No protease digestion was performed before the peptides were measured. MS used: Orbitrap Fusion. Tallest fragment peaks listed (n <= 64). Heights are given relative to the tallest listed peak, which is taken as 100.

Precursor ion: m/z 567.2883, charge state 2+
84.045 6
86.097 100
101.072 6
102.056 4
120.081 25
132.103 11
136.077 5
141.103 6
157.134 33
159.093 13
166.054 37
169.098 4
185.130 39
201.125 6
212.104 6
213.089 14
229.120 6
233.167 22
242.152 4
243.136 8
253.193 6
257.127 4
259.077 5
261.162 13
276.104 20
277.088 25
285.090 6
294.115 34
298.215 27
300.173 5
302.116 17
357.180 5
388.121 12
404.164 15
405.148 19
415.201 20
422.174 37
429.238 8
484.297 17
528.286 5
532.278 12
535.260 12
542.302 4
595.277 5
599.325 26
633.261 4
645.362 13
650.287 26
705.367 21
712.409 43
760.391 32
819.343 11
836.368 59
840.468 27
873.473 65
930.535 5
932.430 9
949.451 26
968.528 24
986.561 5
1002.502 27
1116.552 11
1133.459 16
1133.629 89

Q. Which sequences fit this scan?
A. ALIWDIQQM(+15.99)
Confidence: 0.99

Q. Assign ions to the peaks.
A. imm Q-NH3 = 84.045 | imm L/I = 86.097 | imm Q = 101.072 | y1-CH4SO = 102.056 | a2 = 157.134 | imm W = 159.093 | y1 = 166.054 | b2 = 185.130 | internal DI-CO = 201.125 | internal DI = 229.120 | internal IQ = 242.152 | internal QQ = 257.127 | y2-H2O = 276.104 | y2-NH3 = 277.088 | y2 = 294.115 | b3 = 298.215 | internal IW = 300.173 | internal WD = 302.116 | internal DIQ = 357.180 | y3-H2O = 404.164 | y3-NH3 = 405.148 | internal IWD = 415.201 | y3 = 422.174 | b4 = 484.297 | internal LIWD = 528.286 | y4 = 535.260 | b5 = 599.325 | y5-NH3 = 633.261 | y5 = 650.287 | b6 = 712.409 | y6-NH3 = 819.343 | y6 = 836.368 | b7 = 840.468 | y7-NH3 = 932.430 | y7 = 949.451 | b8 = 968.528
Probable co-eluting peptide: FLLDIEDRI, 2+, precursor 567.31. Ions: y1 = 132.103 | b2 = 261.162 | y4 = 532.278 | y5 = 645.362 | y6 = 760.391 | y7 = 873.473 | y8 = 986.561